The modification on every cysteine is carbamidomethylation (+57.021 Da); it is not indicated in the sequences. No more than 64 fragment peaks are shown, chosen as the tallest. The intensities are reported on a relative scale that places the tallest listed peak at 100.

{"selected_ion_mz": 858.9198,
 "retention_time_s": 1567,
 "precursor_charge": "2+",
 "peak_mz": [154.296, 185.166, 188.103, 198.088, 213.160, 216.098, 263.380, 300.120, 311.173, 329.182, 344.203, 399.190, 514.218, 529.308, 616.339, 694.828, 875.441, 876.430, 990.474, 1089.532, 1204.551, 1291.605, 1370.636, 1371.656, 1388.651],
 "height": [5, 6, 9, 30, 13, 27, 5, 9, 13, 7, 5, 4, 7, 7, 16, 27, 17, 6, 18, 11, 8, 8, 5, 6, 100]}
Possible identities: {"NTIPSDVDCVSPSGIR": 0.99}
Molecular formula: C70H117N21O27S | Backbone bonds with an ion: 9 of 15 | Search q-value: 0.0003 | Observed mass: 1715.825 Da | Order not fixed by the main ion series: N1-T2, C9-V10, P12-R16
Fragment assignments: 188.103 a2; 198.088 b2-H2O; 216.098 b2; 300.120 int(PSD); 311.173 b3-H2O; 329.182 b3; 399.190 int(PSDV); 514.218 int(PSDVD); 529.308 y5; 616.339 y6; 694.828 y13^2; 875.441 y8; 990.474 y9; 1089.532 y10; 1204.551 y11; 1291.605 y12; 1370.636 y13-H2O; 1388.651 y13

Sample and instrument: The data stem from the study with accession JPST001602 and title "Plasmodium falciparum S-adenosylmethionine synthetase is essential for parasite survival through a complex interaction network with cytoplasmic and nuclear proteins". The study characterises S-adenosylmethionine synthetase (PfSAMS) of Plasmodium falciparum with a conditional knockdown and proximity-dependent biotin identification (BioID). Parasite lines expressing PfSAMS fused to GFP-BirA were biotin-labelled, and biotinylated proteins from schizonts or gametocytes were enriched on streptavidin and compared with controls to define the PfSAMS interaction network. Sample conditions: organism: Plasmodium falciparum; strain: NF54; extract: streptavidin pull-down of biotinylated proteins; method: nanoLC-MS/MS Orbitrap Exploris 480 DDA positive mode. For digestion, trypsin was used. Frag. method: HCD.